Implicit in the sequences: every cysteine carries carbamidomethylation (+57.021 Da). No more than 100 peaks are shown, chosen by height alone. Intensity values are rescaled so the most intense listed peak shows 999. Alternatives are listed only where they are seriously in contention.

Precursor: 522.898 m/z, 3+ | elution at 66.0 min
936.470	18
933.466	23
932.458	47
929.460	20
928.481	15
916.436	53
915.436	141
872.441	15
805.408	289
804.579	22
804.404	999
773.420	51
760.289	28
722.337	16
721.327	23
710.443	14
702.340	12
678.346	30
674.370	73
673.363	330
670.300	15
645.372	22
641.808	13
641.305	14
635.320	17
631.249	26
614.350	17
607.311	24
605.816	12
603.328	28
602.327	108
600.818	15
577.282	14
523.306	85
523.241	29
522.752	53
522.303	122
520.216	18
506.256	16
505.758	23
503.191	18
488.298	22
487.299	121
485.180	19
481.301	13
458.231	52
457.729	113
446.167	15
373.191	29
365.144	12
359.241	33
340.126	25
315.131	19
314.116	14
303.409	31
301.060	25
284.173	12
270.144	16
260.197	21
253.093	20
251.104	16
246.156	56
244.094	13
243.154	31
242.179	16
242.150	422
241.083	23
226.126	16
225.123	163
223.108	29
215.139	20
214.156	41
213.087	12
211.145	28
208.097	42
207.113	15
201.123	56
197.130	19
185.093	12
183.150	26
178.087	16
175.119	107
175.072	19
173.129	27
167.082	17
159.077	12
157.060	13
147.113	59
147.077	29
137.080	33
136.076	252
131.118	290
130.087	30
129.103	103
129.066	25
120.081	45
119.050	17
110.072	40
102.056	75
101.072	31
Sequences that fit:
#1 DHSYQEEAAM(ox)ELK (prob. 0.90)
Mods: oxidation on M10; Intensity explained: 15%; Bonds covered: 9 of 12; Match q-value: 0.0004; Protein: Myelin-oligodendrocyte glycoprotein (MOG, Q16653); Taxon: Homo sapiens; Measured neutral mass: 1565.672 Da; Order not fixed by the main ion series: D1-H2, A9-E11
Assignments: y1 147.113 | y2 260.197 | y5 607.311 | y6 678.346 | b2 253.093 | b3 340.126 | b4 503.191 | b5 631.249 | b6 760.289 | y1-H2O 129.103 | y1-NH3 130.087 | y6-CH4SO 614.350 | y8-CH4SO 872.441 | b4-H2O 485.180 | Q immonium 101.072 | E immonium 102.056 | H immonium 110.072 | Y immonium 136.076 | Y immonium iso1 137.080
Probable second peptide in the scan: LQMADQIAR, 2+, precursor 523.28. Ions: y1 175.119 | b2 242.150 | y2 246.156 | y3 359.241 | b3 373.191 | y4 487.299 | y5 602.327 | y6 673.363 | y7 804.404 | y8 932.458

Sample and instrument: The sample is from Homo sapiens. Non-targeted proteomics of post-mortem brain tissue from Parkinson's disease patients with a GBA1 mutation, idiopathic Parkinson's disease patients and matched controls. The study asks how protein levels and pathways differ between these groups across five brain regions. Conditions of this sample: material: brain tissue; clinical group: idiopathic Parkinson's disease. Proteolytic enzyme: trypsin. Run on Q Exactive HF, fragmented with HCD.